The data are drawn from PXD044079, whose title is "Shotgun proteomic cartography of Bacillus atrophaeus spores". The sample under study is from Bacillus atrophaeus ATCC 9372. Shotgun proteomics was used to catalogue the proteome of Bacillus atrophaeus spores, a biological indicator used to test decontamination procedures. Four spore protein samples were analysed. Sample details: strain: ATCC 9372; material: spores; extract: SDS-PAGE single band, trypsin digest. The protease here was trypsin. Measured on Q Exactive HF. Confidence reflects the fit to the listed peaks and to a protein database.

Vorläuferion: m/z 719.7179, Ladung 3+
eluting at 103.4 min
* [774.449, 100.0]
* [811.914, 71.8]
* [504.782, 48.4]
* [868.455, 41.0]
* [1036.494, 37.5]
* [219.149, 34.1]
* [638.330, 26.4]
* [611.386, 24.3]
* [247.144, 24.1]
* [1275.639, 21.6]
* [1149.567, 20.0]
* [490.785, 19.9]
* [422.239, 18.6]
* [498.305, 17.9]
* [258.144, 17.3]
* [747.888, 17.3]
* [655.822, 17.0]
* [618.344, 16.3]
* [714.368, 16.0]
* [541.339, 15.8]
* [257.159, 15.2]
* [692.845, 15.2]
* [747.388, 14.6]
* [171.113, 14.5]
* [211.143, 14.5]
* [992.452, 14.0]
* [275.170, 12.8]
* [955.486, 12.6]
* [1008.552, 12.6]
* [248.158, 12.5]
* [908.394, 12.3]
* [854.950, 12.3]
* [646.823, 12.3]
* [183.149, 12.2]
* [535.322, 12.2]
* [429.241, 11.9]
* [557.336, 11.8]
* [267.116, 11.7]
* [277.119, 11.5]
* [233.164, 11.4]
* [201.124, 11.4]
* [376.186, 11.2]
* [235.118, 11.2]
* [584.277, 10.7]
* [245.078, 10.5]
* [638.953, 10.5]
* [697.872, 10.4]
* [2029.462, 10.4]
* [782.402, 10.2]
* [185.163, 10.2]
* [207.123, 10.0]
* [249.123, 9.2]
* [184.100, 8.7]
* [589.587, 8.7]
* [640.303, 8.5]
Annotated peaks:
- y2, 275.170
- y3, 422.239
- y4, 535.322
- y8, 1036.494
- y9, 1149.567
- b4, 498.305
- b5, 611.386
- b6, 774.449
- b8, 1008.552
- b8 2+, 504.782
- b10 2+, 618.344
- b12 2+, 747.388
- b13 2+, 811.914
- b14 2+, 868.455
- y2-H2O, 257.159
- y2-NH3, 258.144
- internal PH-CO, 207.123
- internal PH, 235.118
- b12 2+ 13C, 747.888
Proposed peptide: LRIDLYPHINEEELFQK (prob. 99%)
Modifications: none; Elemental formula: C99H153N25O29; Calculated mass: 2156.1266 Da; Mass error: +2.4 ppm; Share of listed intensity explained: 51%; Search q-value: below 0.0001; Protein match: NAD(FAD) dehydrogenase (BATR1942_12820, A0ABM5M085); Organism: Bacillus atrophaeus; Neutral mass: 2156.132 Da; Stretches of unproven order: L1-D4, P7-H8, Q16-K17